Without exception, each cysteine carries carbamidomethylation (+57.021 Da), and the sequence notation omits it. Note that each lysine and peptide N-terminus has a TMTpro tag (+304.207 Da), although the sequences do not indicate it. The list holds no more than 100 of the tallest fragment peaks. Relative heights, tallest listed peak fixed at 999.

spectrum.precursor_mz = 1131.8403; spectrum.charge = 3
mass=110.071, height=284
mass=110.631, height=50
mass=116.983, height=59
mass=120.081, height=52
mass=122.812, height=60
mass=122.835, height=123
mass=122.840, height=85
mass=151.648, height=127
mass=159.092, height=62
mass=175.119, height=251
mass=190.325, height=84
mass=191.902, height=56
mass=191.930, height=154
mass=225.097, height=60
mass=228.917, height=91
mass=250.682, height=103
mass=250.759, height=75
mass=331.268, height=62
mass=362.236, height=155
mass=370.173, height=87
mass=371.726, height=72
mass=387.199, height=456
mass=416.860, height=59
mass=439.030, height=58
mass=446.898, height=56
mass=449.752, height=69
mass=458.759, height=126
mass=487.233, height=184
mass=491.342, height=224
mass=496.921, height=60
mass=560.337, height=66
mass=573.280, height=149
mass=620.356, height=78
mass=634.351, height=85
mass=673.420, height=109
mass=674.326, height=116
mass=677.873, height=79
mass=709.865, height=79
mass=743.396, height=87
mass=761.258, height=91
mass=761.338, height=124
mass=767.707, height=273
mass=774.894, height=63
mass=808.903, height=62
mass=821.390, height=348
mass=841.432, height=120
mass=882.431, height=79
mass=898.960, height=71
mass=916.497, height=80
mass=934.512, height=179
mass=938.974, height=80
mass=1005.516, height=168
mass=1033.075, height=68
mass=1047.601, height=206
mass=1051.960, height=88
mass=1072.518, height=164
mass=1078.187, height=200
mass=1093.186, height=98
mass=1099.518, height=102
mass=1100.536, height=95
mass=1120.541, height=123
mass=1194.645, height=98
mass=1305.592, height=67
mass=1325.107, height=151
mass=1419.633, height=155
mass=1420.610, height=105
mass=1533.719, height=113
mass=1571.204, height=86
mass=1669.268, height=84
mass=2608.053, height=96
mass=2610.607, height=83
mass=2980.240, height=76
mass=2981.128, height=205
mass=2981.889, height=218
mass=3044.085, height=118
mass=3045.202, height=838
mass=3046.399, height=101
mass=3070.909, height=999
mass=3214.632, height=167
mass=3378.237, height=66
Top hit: GPTLSSSLM[Oxidation]HSESELDS[Phospho]DDAIFTWPDR
Assignment confidence: likely, 70%
Also possible: GPTLSSSLM[Oxidation]HSES[Phospho]ELDSDDAIFTWPDR, unlikely, 25%
Annotated peaks, taking the likeliest candidate:
| m/z | ion |
|---|---|
| 387.199 | y3 |
| 821.390 | y6 |
| 110.071 | immonium H |
| 175.119 | y1 |
| 1047.601 | b8 |
| 934.512 | b7 |
| 1005.516 | y8 |
| 362.236 | b1 |
| 1419.633 | y12-H3PO4 |
| 573.280 | y4 |
| 1120.541 | y9 |
| 674.326 | y5 |
| 673.420 | b4 |
| 1194.645 | b9 |
| 370.173 | y3-NH3 |
| 938.974 | b15^2+ |
| 916.497 | b7-H2O |
| 882.431 | b14^2+ |
| 709.865 | b11^2+ |
| 560.337 | b3 |
| 159.092 | immonium W |
| 808.903 | b13-H2O^2+ |
| 120.081 | immonium F |

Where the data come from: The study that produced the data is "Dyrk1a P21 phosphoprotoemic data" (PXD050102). Sample species: Mus musculus. Peptides were generated by digestion with trypsin. Acquisition: HCD on Orbitrap Fusion.